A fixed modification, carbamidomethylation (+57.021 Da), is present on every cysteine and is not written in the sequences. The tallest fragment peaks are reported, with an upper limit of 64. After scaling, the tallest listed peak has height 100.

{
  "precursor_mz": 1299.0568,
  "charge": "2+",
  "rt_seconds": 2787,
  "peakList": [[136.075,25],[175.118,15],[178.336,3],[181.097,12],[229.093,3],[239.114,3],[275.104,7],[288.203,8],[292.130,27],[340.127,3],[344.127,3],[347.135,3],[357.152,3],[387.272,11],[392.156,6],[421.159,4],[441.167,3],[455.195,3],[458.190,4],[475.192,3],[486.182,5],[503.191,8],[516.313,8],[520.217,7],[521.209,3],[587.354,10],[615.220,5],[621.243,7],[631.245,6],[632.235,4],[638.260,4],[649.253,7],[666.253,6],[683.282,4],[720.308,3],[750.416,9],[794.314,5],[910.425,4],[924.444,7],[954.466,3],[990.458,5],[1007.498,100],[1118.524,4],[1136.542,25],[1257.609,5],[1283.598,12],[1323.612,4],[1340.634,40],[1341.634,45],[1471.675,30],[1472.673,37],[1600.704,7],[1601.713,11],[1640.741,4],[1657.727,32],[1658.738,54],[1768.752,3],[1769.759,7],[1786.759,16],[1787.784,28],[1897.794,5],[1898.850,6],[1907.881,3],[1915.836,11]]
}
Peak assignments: y1 = 175.118, y2 = 288.203, y3 = 387.272, y4 = 516.313, y5 = 587.354, y6 = 750.416, y8 = 1007.498, y9 = 1136.542, y10 = 1283.598, y11 = 1340.634, y12 = 1471.675, y13 = 1600.704, y14 = 1657.727, y15 = 1786.759, b2 = 292.130, b3 = 455.195, b6 = 683.282, y8-NH3 = 990.458, y9-H2O = 1118.524, y11-NH3 = 1323.612, y15-H2O = 1768.752, y15-NH3 = 1769.759, y16-NH3 = 1897.794, b2-NH3 = 275.104, b6-NH3 = 666.253, b7-NH3 = 794.314, GGN internal = 229.093, GGNQ internal = 357.152, YGGN internal = 392.156, PCYAEV internal = 720.308, Imm-Y = 136.075, y11 M+1 = 1341.634, y12 M+1 = 1472.673, y13 M+1 = 1601.713, y14 M+1 = 1658.738
Likeliest peptide: YQYGGNQEGEMGFEPCYAEVLR
Confidence: 0.99
Competing matches: none found
Modifications: only the fixed ones
Cleavages seen: 17 of 21
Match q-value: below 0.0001
Protein: Ectonucleoside triphosphate diphosphohydrolase 5 (Entpd5, Q9WUZ9)
Observed mass: 2596.099 Da
Stretches of unproven order: Y1-Q2, G4-N6, P15-C16

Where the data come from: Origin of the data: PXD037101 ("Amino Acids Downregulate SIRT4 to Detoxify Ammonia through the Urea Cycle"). Sample organism: Mus musculus. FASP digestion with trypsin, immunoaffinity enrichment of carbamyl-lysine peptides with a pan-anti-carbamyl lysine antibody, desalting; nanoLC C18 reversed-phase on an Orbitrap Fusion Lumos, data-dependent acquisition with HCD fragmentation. Sample details: material: liver; extract: carbamyl-lysine peptide immunoenrichment. The protease here was trypsin. Acquisition: HCD on Orbitrap Fusion Lumos.